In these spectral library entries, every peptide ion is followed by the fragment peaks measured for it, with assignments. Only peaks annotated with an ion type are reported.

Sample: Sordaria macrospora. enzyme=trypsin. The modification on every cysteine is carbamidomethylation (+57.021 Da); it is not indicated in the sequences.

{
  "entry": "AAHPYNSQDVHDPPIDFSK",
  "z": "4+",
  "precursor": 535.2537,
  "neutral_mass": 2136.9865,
  "data": [[147.112, 145, "y1+"], [209.102, 83, "int(AH)"], [216.098, 42, "int(SQ)"], [234.145, 231, "y2+"], [237.133, 58, "int(VH)"], [253.093, 211, "int(HD)"], [280.140, 449, "b3+"], [326.171, 42, "int(PID)"], [352.162, 126, "int(DVH)"], [371.170, 45, "b7++"], [375.167, 51, "int(PYN)"], [381.213, 243, "y3+"], [423.224, 105, "int(DPPI)"], [462.198, 31, "int(PYNS)"], [467.185, 97, "int(DVHD)"], [496.239, 384, "y4+"], [540.255, 153, "b5+"], [609.329, 115, "y5+"], [654.301, 188, "b6+"], [659.276, 40, "b12-H2O++"], [706.377, 215, "y6+"], [741.326, 72, "b7+"], [785.415, 78, "y7-H2O+"], [803.428, 999, "y7+"], [918.459, 82, "y8+"], [1055.506, 127, "y9+"], [1269.597, 64, "y11+"], [1318.543, 225, "b12-NH3+"], [1335.568, 229, "b12+"], [1432.616, 133, "b13+"]]
}
Posterior probability: 99%

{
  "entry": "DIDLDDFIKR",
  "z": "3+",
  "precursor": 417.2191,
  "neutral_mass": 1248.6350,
  "data": [[88.040, 37, "a1+"], [120.081, 30, "immonium F"], [175.119, 79, "y1+"], [201.123, 999, "a2+"], [229.118, 115, "b2+"], [303.214, 41, "y2+"], [344.146, 30, "b3+"], [378.130, 12, "int(DDF)"], [397.214, 53, "y6++"], [453.757, 48, "y7++"], [459.173, 15, "int(DLDD)"], [563.366, 142, "y4+"], [678.395, 194, "y5+"], [775.410, 23, "y6-H2O+"], [776.392, 19, "y6-NH3+"], [793.423, 353, "y6+"], [1003.517, 26, "y8-H2O+"], [1021.530, 104, "y8+"]]
}
Posterior probability: 99%

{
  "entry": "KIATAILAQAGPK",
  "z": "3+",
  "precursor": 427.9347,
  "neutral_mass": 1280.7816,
  "data": [[101.071, 42, "immonium Q"], [129.102, 165, "y1-H2O+"], [130.086, 29, "y1-NH3+"], [147.112, 36, "y1+"], [155.082, 34, "int(GP)"], [157.133, 70, "int(IA-CO)"], [185.128, 53, "int(IA)"], [200.103, 62, "int(AQ)"], [214.191, 26, "a2+"], [226.119, 45, "int(AGP)"], [226.154, 69, "y2-H2O+"], [244.165, 158, "y2+"], [285.228, 40, "a3+"], [295.214, 14, "b3-H2O+"], [301.187, 228, "y3+"], [313.186, 28, "int(LAQ)"], [313.224, 35, "b3+"], [342.705, 17, "y7++"], [357.213, 127, "int(IATA)"], [372.224, 271, "y4+"], [396.260, 38, "b4-H2O+"], [414.274, 32, "b4+"], [457.313, 125, "a5+"], [467.297, 135, "b5-H2O+"], [483.256, 141, "y5-NH3+"], [485.308, 419, "b5+"], [500.284, 227, "y5+"], [570.399, 118, "a6+"], [571.319, 999, "y6+"], [580.385, 54, "b6-H2O+"], [598.393, 490, "b6+"], [684.403, 713, "y7+"], [711.475, 70, "b7+"], [797.487, 14, "y8+"]]
}
Posterior probability: 99%